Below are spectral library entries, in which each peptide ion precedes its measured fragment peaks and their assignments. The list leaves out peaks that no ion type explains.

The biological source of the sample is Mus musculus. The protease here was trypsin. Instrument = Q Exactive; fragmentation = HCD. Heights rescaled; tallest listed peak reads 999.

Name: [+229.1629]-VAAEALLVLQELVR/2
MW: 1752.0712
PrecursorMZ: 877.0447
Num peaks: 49
112.087 15 imm(R-17)
115.087 14 internal AA-28
143.082 10 internal AA
157.108 31 y1-18
158.093 41 y1-17
175.119 254 y1
185.165 41 internal LV-28
201.087 16 internal AE
213.160 16 internal LV
230.170 999 whole tag
240.098 13 internal QE-18
242.150 50 internal LQ
257.161 32 y2-17
258.109 47 internal QE
272.125 33 internal AAE
274.188 30 y2
298.213 17 internal ALL
301.244 404 a1
329.239 469 b1
370.244 13 y3-17
371.193 72 internal LQE
372.282 79 a2
387.272 104 y3
400.276 355 b2
443.320 13 a3
471.314 197 b3
484.278 32 internal LQEL
516.313 15 y4
572.362 64 a4
600.356 279 b4
626.368 12 y5-18
627.349 15 y5-17
643.397 18 a5
644.375 33 y5
668.400 18 y12-18^2
671.393 406 b5
756.482 16 a6
757.453 53 y6
784.477 280 b6
856.526 47 y7
897.561 250 b7
969.614 94 y8
996.633 162 b8
1082.692 71 y9
1109.710 15 b9
1153.730 137 y10
1282.772 80 y11
1353.809 86 y12
1424.847 220 y13
Assignment confidence: high

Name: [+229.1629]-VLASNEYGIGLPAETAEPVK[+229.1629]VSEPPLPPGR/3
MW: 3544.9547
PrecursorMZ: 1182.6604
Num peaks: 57
102.055 24 imm(E)
136.076 217 imm(Y)
141.102 119 internal PA-28
155.082 35 internal PG
158.093 41 y1-17
169.098 154 internal PA
169.133 26 internal PV-28
173.093 23 internal TA
175.119 94 y1
187.108 20 internal VS
197.129 24 internal PV
211.144 25 internal LP
228.134 32 internal GIG
230.171 999 whole tag
244.095 24 internal NE
252.135 28 internal PPG
298.140 127 internal PAE
301.244 317 a1
312.167 35 y3-17
329.239 509 b1
331.125 20 internal SNE
408.237 20 y4-18
409.221 174 y4-17
414.329 85 a2
426.247 409 y4
442.323 477 b2
513.361 322 b3
539.331 31 y5
554.389 87 internal PVK[+229.1629]
599.266 28 internal PAETAE
600.392 109 b4
636.383 34 y6
653.457 26 internal PVK[+229.1629]V
673.408 32 internal K[+229.1629]VSE
703.423 39 y11^2
714.435 203 b5
716.413 48 y7-17
733.437 830 y7
801.483 125 y13^2
815.481 99 a6
843.477 305 b6
856.997 28 y14-18^2
869.530 91 internal PVK[+229.1629]VSE
949.509 116 y9
978.548 40 a7
1006.541 121 b7
1016.573 25 y17^2
1048.580 43 y10
1063.566 205 b8
1100.606 45 y19^2
1148.650 24 y20-17^2
1176.643 31 b9
1233.670 91 b10
1234.672 123 b10 13C
1346.752 97 b11
1347.751 107 b11 13C
1601.949 94 y13
Assignment confidence: high

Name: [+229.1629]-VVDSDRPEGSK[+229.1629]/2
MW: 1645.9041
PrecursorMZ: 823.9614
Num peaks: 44
227.103 22 internal PE
230.170 999 whole tag
254.161 35 internal RP
301.244 215 a1
329.239 362 b1
359.167 49 internal SDR
373.717 30 y5^2
376.276 147 y1
383.205 23 internal RPE
400.312 32 a2
428.308 143 b2
442.761 42 y6-18^2
443.253 72 y6-17^2
451.253 35 b6^2
451.768 482 y6^2
463.309 43 y2
509.280 13 y7^2
520.330 309 y3
543.335 420 b3
543.791 32 y8-18^2
552.797 434 y8^2
564.299 50 b8^2
610.311 25 y9^2
630.366 25 b4
631.360 51 y4-18
636.327 25 b10^2
649.373 36 y4
659.845 13 y10^2
727.384 35 b5-18
745.395 332 b5
746.429 334 y5
814.955 150 parent-18^2
815.452 213 parent-17^2
873.501 14 a6
884.465 12 b6-17
885.505 69 y6-17
901.497 87 b6
902.527 233 y6
1087.560 31 y8-17
1104.585 191 y8
1127.590 68 b8
1219.613 26 y9
1220.617 33 y9 13C
1318.683 68 y10
Assignment confidence: high

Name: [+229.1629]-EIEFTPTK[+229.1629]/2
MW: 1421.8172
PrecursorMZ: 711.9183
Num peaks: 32
102.055 12 imm(E)
120.081 142 imm(F)
199.108 18 internal TP
215.139 17 internal IE-28
221.128 10 internal FT-28
230.170 999 whole tag
243.134 27 internal IE
249.123 22 internal FT
331.218 290 a1
359.213 719 b1
359.249 13 y1-17
376.276 403 y1
444.303 139 a2
459.313 29 y2-18
472.298 240 b2
477.324 77 y2
556.367 32 y3-18
573.343 86 a3
574.378 715 y3
601.340 474 b3
675.424 157 y4
703.410 26 parent-17^2
720.414 95 a4
748.408 227 b4
804.485 21 y5-18
821.458 65 a5
822.494 90 y5
831.446 42 b5-18
849.456 199 b5
933.525 32 y6-18
951.536 71 y6
1064.620 53 y7
Assignment confidence: high

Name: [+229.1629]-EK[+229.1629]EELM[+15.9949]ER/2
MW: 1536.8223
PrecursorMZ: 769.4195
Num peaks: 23
112.087 22 imm(R-17)
158.093 23 y1-17
175.119 242 y1
230.171 176 whole tag
286.152 11 y2-18
304.162 52 y2
331.219 31 a1
359.213 48 b1
487.782 96 b4^2
500.283 117 y4-64
544.325 47 b5^2
564.281 14 y4
629.326 67 y5-64
716.471 36 b2
737.420 999 parent-64^2
760.912 15 parent-17^2
845.515 65 b3
946.563 42 a4
974.556 84 b4
1059.646 12 a5
1087.638 14 b5
1115.619 11 y7-64
1170.675 28 b6-64
Assignment confidence: high